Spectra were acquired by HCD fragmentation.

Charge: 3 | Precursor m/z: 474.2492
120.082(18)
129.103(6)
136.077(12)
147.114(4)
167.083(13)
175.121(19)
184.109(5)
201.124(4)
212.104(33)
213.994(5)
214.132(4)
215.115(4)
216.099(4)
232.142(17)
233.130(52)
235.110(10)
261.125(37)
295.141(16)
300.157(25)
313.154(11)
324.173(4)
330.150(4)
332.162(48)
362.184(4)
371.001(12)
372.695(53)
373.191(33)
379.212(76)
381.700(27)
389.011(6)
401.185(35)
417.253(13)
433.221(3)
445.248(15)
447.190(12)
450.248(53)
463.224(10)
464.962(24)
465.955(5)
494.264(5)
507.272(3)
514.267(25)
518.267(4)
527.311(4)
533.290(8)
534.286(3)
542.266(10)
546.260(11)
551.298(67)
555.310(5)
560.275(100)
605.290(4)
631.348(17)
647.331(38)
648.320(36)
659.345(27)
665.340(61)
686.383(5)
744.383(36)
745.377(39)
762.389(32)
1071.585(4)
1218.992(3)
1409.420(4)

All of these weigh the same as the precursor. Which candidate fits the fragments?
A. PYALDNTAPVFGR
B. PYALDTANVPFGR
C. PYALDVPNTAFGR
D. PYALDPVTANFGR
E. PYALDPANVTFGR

C, sequence PYALDVPNTAFGR.

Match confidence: very high
Ion assignments: 120.08 [imm(F)]; 136.08 [imm(Y)]; 175.12 [y1]; 184.11 [int(PN-28)]; 212.10 [int(PN)]; 214.13 [y2-18]; 215.12 [y2-17]; 216.10 [int(NT)]; 232.14 [y2]; 233.13 [a2]; 235.11 [int(YA)]; 261.13 [b2]; 295.14 [int(PNT-18)]; 300.16 [int(ALD)]; 313.15 [int(PNT)]; 324.17 [y6-18^2]; 332.16 [b3]; 362.18 [y3-17]; 372.70 [y7-18^2]; 373.19 [y7-17^2]; 379.21 [y3]; 381.70 [y7^2]; 417.25 [a4]; 433.22 [y4-17]; 445.25 [b4]; 450.25 [y4]; 463.22 [int(YALD)]; 533.29 [y5-18]; 542.27 [b5-18]; 551.30 [y5]; 560.28 [b5]; 631.35 [a6]; 647.33 [y6-18]; 648.32 [y6-17]; 659.35 [b6]; 665.34 [y6]; 744.38 [y7-18]; 762.39 [y7]